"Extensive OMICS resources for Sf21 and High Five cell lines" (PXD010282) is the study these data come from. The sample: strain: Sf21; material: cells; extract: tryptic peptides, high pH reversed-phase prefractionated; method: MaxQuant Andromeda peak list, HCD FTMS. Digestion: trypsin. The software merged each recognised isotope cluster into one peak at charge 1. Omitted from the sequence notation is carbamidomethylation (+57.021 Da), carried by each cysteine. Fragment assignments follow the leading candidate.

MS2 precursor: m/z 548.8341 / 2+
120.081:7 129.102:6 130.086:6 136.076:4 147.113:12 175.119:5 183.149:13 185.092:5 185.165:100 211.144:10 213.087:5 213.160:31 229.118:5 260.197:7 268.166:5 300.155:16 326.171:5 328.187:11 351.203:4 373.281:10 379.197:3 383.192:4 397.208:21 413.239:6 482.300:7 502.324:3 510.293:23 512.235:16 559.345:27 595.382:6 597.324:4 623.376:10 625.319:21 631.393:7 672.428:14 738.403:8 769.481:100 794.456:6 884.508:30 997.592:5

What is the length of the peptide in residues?
10 residues long.

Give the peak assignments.
m/z 147.11: y1 +K
m/z 260.20: y2 +I
m/z 373.28: y3 +L
m/z 502.32: y4 +E
m/z 559.35: y5 +G
m/z 672.43: y6 +L
m/z 769.48: y7 +P
m/z 884.51: y8 +D
m/z 997.59: y9 +L
m/z 213.16: b2 +VL
m/z 328.19: b3 +D
m/z 129.10: y1-H2O
m/z 130.09: y1-NH3
m/z 185.17: a2
m/z 183.15: int PL-CO
m/z 185.09: int DP-CO
m/z 211.14: int PL
m/z 213.09: int DP
m/z 229.12: int LD
m/z 268.17: int PLG
m/z 300.16: int LGE
m/z 326.17: int LDP
m/z 383.19: int DPLG
m/z 397.21: int PLGE
m/z 413.24: int LGEL
m/z 510.29: int PLGEL
m/z 623.38: int PLGELI

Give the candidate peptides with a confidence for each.
VLDPLGELIK (0.99)

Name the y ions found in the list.
y1, y2, y3, y4, y5, y6, y7, y8 and y9.

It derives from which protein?
SFRICE_004923 (SFRICE_004923, A0A2H1WVB6, Spodoptera frugiperda), residues 546 to 555; it is shared, with other genes numbering 2.